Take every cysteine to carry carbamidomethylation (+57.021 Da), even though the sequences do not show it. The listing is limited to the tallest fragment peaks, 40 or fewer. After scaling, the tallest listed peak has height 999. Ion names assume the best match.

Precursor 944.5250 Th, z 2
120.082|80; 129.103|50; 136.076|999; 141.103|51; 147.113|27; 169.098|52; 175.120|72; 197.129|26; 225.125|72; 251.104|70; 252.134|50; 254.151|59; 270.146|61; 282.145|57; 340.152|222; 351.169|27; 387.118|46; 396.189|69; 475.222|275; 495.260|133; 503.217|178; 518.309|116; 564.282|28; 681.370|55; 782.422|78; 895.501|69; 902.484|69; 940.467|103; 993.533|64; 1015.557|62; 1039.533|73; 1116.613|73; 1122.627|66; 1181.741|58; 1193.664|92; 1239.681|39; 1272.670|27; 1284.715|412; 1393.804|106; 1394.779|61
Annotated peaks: Imm-F = 120.082; Imm-Y = 136.076; y1 = 175.120; a3 = 254.151; b3 = 282.145; b4 = 396.189; b5 = 495.260; y4 = 518.309; b6-H2O = 564.282; y5 = 681.370; y6 = 782.422; y7 = 895.501; b10 = 993.533; y9 = 1122.627; y10 = 1193.664; y12 = 1393.804
Candidate: (-18.01)-EAVNVSLANLLTYPFVR
Confidence: fair
Precursor neutral mass: 1887.035 Da

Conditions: This sample is of Arabidopsis thaliana origin. The sample: strain: Col-0; genotype: wild type; material: seedlings (cotyledons); treatment: none (no lincomycin); time: 6 days after sowing; extract: soluble protein fraction. The digest was prepared with trypsin. Measured on Q Exactive.